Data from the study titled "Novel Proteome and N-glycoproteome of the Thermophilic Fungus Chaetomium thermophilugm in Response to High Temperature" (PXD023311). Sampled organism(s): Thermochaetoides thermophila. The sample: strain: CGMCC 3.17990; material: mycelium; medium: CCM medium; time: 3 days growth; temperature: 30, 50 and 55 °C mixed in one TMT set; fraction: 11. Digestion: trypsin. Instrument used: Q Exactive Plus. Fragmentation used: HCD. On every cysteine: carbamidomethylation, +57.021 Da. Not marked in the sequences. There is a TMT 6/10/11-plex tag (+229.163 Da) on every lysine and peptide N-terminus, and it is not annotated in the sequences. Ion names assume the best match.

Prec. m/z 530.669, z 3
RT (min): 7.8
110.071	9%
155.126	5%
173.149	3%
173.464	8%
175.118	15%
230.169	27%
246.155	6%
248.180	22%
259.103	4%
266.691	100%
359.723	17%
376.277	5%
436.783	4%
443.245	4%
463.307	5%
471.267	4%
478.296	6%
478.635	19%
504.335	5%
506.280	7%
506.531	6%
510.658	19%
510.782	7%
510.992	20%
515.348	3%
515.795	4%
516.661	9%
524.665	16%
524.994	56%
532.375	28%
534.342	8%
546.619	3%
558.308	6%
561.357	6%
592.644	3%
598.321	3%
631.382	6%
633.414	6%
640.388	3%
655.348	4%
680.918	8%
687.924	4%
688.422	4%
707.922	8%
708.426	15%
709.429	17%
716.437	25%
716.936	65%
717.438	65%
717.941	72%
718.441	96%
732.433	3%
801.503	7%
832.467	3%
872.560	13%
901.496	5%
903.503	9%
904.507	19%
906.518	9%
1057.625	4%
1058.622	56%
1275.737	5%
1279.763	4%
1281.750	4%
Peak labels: y1 +R 175.118 | y2 +K 532.375 | y2^2 266.691 | y4 +AD 718.441 | y4^2 359.723 | y6 +GE 904.507 | y7^2 +K 631.382 | b4 872.560 | b4^2 436.783 | b6 +AD 1058.622 | y2-17 515.348 | prec-18^3 524.665 | prec-17^3 524.994 | cleaved tag 230.169
Assignment: VKGEADKR [0.98]
Elemental formula: C61[13C]12H127N16[15N]3O19; Theoretical neutral mass: 1588.9869 Da; Matched intensity: 45%; Backbone bonds with an ion: 5 of 7; Protein match: Brix domain-containing protein (CTHT_0004820, G0RXZ3); Location: 202-209; Observed mass: 1588.985 Da; Residues the ladder does not order: G3-E4, A5-D6